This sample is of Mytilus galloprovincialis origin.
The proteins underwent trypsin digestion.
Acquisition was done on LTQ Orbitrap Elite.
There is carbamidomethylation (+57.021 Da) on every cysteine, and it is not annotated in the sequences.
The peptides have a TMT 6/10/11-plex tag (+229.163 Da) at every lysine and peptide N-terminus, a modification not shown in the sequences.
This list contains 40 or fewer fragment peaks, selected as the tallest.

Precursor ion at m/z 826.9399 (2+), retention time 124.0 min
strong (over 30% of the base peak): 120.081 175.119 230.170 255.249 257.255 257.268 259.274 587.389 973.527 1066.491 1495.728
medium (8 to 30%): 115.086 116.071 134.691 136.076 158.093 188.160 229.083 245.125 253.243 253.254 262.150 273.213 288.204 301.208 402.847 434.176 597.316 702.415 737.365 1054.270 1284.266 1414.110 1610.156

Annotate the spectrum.
* 175.12 = y1
* 262.15 = y2
* 587.39 = y5
* 702.42 = y6
* 973.53 = y9
* 301.21 = b1
* 737.37 = b5
* 1066.49 = b8
* 158.09 = y1-NH3
* 245.13 = y2-NH3
* 273.21 = a1
* 136.08 = imm Y
* 230.17 = tag ion

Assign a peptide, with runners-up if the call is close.
- AYTDGVDDVLISR [99%]